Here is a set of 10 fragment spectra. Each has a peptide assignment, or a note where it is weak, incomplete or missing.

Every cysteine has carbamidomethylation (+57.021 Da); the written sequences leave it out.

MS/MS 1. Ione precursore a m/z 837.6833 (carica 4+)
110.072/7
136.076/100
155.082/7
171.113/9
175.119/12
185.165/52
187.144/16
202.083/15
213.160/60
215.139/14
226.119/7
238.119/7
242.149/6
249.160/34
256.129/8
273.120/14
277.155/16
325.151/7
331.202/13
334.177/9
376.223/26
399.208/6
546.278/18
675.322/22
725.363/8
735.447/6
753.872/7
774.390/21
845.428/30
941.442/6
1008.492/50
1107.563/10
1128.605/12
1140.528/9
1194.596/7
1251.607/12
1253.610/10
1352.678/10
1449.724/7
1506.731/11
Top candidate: VLYLGAASGTSVSHVADIVGPTGSVYAVEFSHR selected as M+1, good, 90%
Modifications: none
Organism: Neurospora crassa
Labelled peaks: 136.08 = imm. Y, 213.16 = b2, 185.17 = a2, 1008.49 = y8, 249.16 = internal-LY-CO, 845.43 = y7, 376.22 = b3, 675.32 = y5, 774.39 = y6, 546.28 = y4, 277.16 = internal-LY, 1251.61 = y11, 175.12 = y1, 1506.73 = y14, 1107.56 = y9, 1352.68 = y12, 334.18 = internal-YLG, 171.11 = internal-LG, 256.13 = internal-GPT, 725.36 = y13++, 1449.72 = y13, 110.07 = imm. H, 1194.60 = y10, 155.08 = internal-GP, 238.12 = internal-GPT-H2O, 753.87 = y14++, 399.21 = y3, 242.15 = internal-LGA

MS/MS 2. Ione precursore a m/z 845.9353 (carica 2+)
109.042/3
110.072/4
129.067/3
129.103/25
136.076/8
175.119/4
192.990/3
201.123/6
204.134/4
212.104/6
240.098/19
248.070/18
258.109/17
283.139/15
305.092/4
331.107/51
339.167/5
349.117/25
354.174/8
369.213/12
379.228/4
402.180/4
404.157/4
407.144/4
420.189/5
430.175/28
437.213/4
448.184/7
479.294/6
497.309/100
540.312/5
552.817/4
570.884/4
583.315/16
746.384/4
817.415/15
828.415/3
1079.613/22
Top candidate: SCTVYPNAATKPPVGK selected as M+1, good, 90%
Modifications: only the fixed ones
Organism: Neurospora crassa
Labelled peaks: 497.31 = y5, 331.11 = b3-H2O, 430.18 = b4-H2O, 349.12 = b3, 129.10 = y1-H2O, 1079.61 = y11, 248.07 = b2, 583.32 = internal-PNAATK, 283.14 = internal-PNA, 354.17 = internal-PNAA, 136.08 = imm. Y, 448.18 = b4, 201.12 = internal-TV, 212.10 = internal-PN, 540.31 = y11++, 420.19 = a4, 204.13 = y2

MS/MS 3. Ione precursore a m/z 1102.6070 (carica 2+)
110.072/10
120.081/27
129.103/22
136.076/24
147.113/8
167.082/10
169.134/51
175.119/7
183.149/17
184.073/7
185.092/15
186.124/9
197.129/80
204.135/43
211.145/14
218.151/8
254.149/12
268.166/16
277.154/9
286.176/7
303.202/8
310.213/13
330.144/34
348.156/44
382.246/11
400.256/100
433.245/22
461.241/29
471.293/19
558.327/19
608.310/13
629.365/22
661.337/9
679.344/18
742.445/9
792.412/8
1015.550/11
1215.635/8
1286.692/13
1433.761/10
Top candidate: VPIPSYLFALSSGEIASAPVGK selected as M+1, firm, 99%
Modifications: none
Organism: Neurospora crassa
Labelled peaks: 400.26 = y4, 197.13 = b2, 169.13 = a2, 348.16 = internal-PSY, 204.14 = y2, 330.14 = internal-PSY-H2O, 461.24 = internal-IPSY, 120.08 = imm. F, 136.08 = imm. Y, 629.37 = y7, 129.10 = y1-H2O, 558.33 = y6, 471.29 = y5, 679.34 = internal-PSYLFA, 183.15 = internal-PI-CO, 268.17 = internal-APV, 185.09 = internal-PS, 211.15 = internal-PI, 608.31 = internal-PSYLF, 310.21 = b3, 1286.69 = y14, 254.15 = internal-PVG, 1015.55 = y11, 382.25 = y4-H2O, 167.08 = internal-PS-H2O, 1433.76 = y15, 186.12 = y2-H2O, 277.15 = internal-YL, 742.45 = y8, 147.11 = y1, 303.20 = y3, 286.18 = y3-NH3

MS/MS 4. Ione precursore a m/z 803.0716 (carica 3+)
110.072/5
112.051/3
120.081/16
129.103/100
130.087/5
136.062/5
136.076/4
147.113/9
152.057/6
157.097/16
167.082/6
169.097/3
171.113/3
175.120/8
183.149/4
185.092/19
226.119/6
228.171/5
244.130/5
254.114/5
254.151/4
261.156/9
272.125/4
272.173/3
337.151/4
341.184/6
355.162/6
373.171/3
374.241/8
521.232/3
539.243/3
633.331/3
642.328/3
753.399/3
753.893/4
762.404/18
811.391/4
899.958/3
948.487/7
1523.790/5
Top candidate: VKPSPSSTPGPMSQRVS(+79.97)LDLNK selected as M+2, tentative, 50%; alternatively VKPSPSSTPGPMS(+79.97)QRVSLDLNK selected as M+2, tentative, 40%
Organism: Neurospora crassa
Labelled peaks (best match): 129.10 = y1-H2O, 762.40 = y14-H3PO4++, 261.16 = y2, 147.11 = y1, 374.24 = y3, 948.49 = y18-H3PO4++, 130.09 = y1-NH3, 228.17 = b2, 254.11 = internal-SPS-H2O, 1523.79 = y14-H3PO4, 244.13 = y2-NH3, 811.39 = y14++, 272.13 = internal-SPS, 373.17 = internal-PSST, 899.96 = y17-H3PO4++

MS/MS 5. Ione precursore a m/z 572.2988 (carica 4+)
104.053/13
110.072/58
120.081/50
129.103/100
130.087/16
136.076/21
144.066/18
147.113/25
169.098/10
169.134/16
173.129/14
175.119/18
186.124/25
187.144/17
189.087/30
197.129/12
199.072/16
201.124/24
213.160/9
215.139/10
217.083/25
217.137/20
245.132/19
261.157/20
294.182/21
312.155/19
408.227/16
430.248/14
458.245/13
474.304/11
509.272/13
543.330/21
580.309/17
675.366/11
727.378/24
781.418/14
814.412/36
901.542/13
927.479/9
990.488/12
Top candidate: IDLPDHQLLLHSNAEDVSIR selected as M+1, speculative, 30%; alternatively IDLPDHQ(+0.98)LLLHSNAEDVSIR, speculative, 20%; alternatively anything else, tentative, 50%
Labelled peaks (best match): 110.07 = imm. H, 201.12 = a2, 175.12 = y1, 990.49 = y9, 474.30 = y4

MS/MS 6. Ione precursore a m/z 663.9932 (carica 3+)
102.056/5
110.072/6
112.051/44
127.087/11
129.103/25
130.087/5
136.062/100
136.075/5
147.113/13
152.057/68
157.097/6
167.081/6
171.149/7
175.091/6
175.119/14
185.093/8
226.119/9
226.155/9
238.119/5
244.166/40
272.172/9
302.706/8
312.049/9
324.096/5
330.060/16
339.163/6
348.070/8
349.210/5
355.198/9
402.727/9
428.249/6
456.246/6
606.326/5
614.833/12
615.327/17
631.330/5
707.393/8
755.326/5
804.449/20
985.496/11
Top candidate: VVTGHSNTVSVT(+79.97)PTTPSPK selected as M+1, speculative, 20%; alternatively VVTGHSNTVS(+79.97)VTPTTPSPK selected as M+1, speculative, 15%; alternatively VVTGHSNT(+79.97)VSVTPTTPSPK selected as M+1, speculative, 10%; alternatively anything else, tentative, 55%
Labelled peaks (best match): 244.17 = y2, 129.10 = y1-H2O, 147.11 = y1, 226.16 = y2-H2O, 355.20 = y7-H2O++, 171.15 = a2, 428.25 = y4, 110.07 = imm. H, 157.10 = y3-H2O++, 130.09 = y1-NH3, 631.33 = b13-H3PO4++

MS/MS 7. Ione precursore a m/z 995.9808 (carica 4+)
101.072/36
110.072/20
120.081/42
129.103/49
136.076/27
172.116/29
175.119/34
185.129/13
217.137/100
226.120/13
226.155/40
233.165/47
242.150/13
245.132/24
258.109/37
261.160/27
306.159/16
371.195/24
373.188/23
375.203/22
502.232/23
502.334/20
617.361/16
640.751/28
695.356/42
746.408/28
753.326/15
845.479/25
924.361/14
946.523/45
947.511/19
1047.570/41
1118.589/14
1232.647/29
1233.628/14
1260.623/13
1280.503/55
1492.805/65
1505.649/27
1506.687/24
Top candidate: MIQELASYGIDTHSIVVN(+0.98)QLLFPKPGSDCEQCTAR selected as M+2, tentative, 40%; alternatively MIQELASYGIDTHSIVVNQ(+0.98)LLFPKPGSDCEQCTAR selected as M+2, speculative, 10%; alternatively MIQELASYGIDTHSIVVNQLLFPKPGSDCEQCTAR selected as M+3, speculative, 5%; alternatively anything else, tentative, 45%
Labelled peaks (best match): 217.14 = a2, 1280.50 = y11, 120.08 = imm. F, 101.07 = imm. Q, 175.12 = y1, 640.75 = y11++, 136.08 = imm. Y, 1505.65 = y13, 371.20 = internal-IQE, 245.13 = b2, 502.23 = b4, 373.19 = b3, 110.07 = imm. H, 753.33 = y13++, 924.36 = y7, 1260.62 = y22++

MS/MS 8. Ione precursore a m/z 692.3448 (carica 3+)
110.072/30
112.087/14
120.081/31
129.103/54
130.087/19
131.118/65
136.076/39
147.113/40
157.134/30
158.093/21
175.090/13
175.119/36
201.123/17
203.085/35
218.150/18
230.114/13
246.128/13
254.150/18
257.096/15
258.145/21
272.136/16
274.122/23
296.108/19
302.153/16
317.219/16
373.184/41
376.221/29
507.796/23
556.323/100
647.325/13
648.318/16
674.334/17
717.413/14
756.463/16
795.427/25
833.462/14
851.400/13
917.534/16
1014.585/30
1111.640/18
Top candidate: LCYGLDMNHVDPVAITQK selected as M+1, tentative, 60%; alternatively anything else, tentative, 40%
Labelled peaks: 129.10 = y1-H2O, 147.11 = y1, 136.08 = imm. Y, 110.07 = imm. H, 376.22 = y3, 274.12 = b2, 258.15 = y2-NH3, 130.09 = y1-NH3, 756.46 = y7, 246.13 = a2

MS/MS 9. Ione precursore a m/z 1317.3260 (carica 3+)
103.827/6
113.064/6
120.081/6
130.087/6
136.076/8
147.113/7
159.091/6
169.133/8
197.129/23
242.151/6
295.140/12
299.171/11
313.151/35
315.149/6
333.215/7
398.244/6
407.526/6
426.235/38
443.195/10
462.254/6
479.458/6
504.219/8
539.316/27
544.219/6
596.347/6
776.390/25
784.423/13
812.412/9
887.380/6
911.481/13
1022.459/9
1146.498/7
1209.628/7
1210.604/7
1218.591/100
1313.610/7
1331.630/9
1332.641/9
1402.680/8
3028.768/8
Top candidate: GNFNADEIADVYVPSQIIGSEVLNAIPVMDWQESVK selected as M+2, fair, 80%; alternatively GNFNADEIADVYVPSQIIGSEVLN(+0.98)AIPVMDWQESVK selected as M+1, speculative, 5%; alternatively anything else, speculative, 15%
Organism: Neurospora crassa
Labelled peaks (best match): 1218.59 = y10, 426.24 = internal-PSQI, 313.15 = internal-PSQ, 539.32 = internal-PSQII, 776.39 = y6, 295.14 = internal-PSQ-H2O, 299.17 = internal-LNA, 443.20 = internal-PVMD, 1022.46 = y8, 136.08 = imm. Y, 1402.68 = y12, 504.22 = b5, 147.11 = y1, 1146.50 = b11, 1210.60 = y33+++, 333.22 = y3, 462.25 = y4, 159.09 = imm. W, 130.09 = y1-NH3, 120.08 = imm. F

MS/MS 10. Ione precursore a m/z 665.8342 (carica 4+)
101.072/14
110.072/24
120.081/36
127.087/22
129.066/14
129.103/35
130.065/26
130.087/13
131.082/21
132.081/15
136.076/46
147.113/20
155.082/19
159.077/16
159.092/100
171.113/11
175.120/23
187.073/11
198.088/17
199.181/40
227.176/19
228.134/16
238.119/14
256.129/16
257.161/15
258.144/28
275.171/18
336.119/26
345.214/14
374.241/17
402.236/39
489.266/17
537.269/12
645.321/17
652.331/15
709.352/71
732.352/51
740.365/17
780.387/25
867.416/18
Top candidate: GPTANIDAIVGHEGFLAGASAGYDVQK selected as M+2, good, 85%; alternatively anything else, speculative, 15%
Modifications: none
Organism: Neurospora crassa
Labelled peaks: 709.35 = y6, 136.08 = imm. Y, 120.08 = imm. F, 129.10 = y1-H2O, 258.14 = y2-NH3, 336.12 = internal-GYD, 780.39 = y7, 110.07 = imm. H, 127.09 = a2, 131.08 = internal-AS-CO, 147.11 = y1, 155.08 = b2, 867.42 = y8, 275.17 = y2, 374.24 = y3, 489.27 = y4, 740.37 = b8, 256.13 = b3, 228.13 = a3, 159.08 = internal-AS, 652.33 = y5, 257.16 = y2-H2O, 238.12 = b3-H2O, 129.07 = internal-AG, 101.07 = imm. Q, 130.09 = y1-NH3, 537.27 = b6-NH3, 187.07 = internal-DA

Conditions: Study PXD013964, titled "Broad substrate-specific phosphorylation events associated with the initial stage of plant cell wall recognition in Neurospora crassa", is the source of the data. Sample from Neurospora crassa. Cleaved with trypsin. Measurements were performed with Q Exactive as the instrument.